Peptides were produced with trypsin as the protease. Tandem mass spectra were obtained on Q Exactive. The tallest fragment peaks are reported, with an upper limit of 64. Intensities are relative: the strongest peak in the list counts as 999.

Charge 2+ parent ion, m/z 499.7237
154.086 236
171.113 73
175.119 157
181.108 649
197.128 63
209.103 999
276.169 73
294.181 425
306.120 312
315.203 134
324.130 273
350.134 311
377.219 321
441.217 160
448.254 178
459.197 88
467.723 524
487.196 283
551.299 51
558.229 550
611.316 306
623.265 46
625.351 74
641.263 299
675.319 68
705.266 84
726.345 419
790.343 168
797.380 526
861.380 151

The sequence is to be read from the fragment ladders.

With m/z 499.7237 and charge 2+, the precursor has a neutral mass of 997.433 Da.

From the C-terminus, the y series, with water plus one proton (19.018) as its origin:
y2 294.181: +275.163 = possibly F + K
y3 441.217: +147.036 = M(+15.99)
y5 675.319: +234.102 = possibly A + Y, or F + S, or H + P
y6 790.343: +115.024 = D
y7 861.380: +71.037 = A
Delta (MH+ - last y): 137.06 = H

The b series goes from the N-terminus, and its starting value is a proton (1.007):
b2 209.103: +208.096 = possibly A + H
b3 324.130: +115.027 = D
b4 487.196: +163.066 = Y
b5 558.229: +71.033 = A
b6 705.266: +147.037 = M(+15.99)
Mass difference, last b ion to MH+ minus H2O: 275.16 = possibly F + K

The steps fix HADYAM[Oxidation][275.163 Da], where a mass stands for residues that they leave open.

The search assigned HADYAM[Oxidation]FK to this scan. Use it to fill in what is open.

FK weighs 275.163, for the gap of 275.163.
Whole peptide: calculated 997.433 Da, measured 997.433.

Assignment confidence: firm, 99%
Peak annotations: 181.108 = a2, 209.103 = b2, 276.169 = y2-H2O, 294.181 = y2, 306.120 = b3-H2O, 324.130 = b3, 350.134 = int ADY, 377.219 = y3-CH4SO, 441.217 = y3, 448.254 = y4-CH4SO, 459.197 = a4, 467.723 = precursor-CH4SO 2+, 487.196 = b4, 558.229 = b5, 611.316 = y5-CH4SO, 641.263 = b6-CH4SO, 675.319 = y5, 705.266 = b6, 726.345 = y6-CH4SO, 790.343 = y6, 797.380 = y7-CH4SO, 861.380 = y7